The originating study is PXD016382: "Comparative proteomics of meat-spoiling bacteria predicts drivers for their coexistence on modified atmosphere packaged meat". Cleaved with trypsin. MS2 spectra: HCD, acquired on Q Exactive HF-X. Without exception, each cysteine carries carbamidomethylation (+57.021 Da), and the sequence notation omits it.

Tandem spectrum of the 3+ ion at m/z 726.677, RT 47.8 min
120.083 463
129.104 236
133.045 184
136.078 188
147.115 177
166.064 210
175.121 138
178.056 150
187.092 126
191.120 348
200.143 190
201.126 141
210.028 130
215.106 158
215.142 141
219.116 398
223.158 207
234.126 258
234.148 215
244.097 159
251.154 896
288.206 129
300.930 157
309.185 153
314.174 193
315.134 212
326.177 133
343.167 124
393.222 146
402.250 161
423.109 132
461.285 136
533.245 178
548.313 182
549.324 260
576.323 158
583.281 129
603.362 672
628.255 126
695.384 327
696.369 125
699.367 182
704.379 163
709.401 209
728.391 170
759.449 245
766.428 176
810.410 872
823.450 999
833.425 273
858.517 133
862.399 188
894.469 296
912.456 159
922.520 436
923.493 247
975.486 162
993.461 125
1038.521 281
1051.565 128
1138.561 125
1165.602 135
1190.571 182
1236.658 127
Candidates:
1. LHPLDQECM[Oxidation]DIDFSNLSK - confident
Modified residues: oxidation on M9 | Molecular formula: C92H144N24O33S2 | Matched intensity: 37% | Source protein: Glycosyl transferase family 1 domain-containing protein (CNY62_04685, A0A1D2LXV5) | Location: 255-272 | Observed mass: 2177.009 Da
Ions assigned: imm. F (120.083); y1-H2O (129.104); imm. C(cam) (133.045); y1 (147.115); a2 (223.158); y2 (234.148); b2 (251.154); internal PLD (326.177); internal CM[Oxidation]D (423.109); b4 (461.285); y5 (548.313); b5 (576.323); internal PLDQE (583.281); y6 (695.384); b6 (704.379); y7 (810.410); b7 (833.425); y8 (923.493); b8 (993.461); y9 (1038.521)